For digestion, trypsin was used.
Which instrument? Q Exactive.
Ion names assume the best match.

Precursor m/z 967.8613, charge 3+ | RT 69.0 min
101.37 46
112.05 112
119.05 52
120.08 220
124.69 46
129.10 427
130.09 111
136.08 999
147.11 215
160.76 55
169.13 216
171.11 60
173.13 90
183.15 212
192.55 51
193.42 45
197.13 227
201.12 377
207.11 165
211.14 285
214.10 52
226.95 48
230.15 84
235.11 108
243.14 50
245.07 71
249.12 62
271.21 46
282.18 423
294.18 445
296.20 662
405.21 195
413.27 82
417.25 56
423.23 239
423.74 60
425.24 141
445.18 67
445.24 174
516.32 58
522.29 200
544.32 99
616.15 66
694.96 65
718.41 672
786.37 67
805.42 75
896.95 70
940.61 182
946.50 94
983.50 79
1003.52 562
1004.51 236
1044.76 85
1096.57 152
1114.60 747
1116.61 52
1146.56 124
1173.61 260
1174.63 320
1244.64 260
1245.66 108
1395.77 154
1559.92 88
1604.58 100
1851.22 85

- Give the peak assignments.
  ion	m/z
y1 +K	147.11
y2 +F	294.18
y3 +E	423.23
y4 +V	522.29
y6 +PV	718.41
y8 +NN	946.50
y9 +G	1003.52
y10 +L	1116.61
y11 +G	1173.61
y12 +A	1244.64
b2 +IS	201.12
b4 +LV	413.27
b7 +DEE	786.37
b10 +TKV	1114.60
b13 +PLA	1395.77
y1-H2O	129.10
y1-NH3	130.09
y3-H2O	405.21
b3-H2O	296.20
b10-H2O	1096.57
a2	173.13
internal VP-CO	169.13
internal VA	171.11
internal PL-CO	183.15
internal VP	197.13
internal AY-CO	207.11
internal PL	211.14
internal TK	230.15
internal AY	235.11
internal DE	245.07
internal PLA	282.18
internal PVVE	425.24
internal PLAY	445.24
immonium F	120.08
immonium Y	136.08

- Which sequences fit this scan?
  ISLVDEETKVPLAYVAGLGNNPVVEFK
Confidence: confident
Alternatives: none found

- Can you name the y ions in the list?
  y1, y2, y3, y4, y6, y8, y9, y10, y11 and y12.

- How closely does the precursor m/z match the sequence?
  Error +2.9 ppm vs. calculated m/z 967.8585.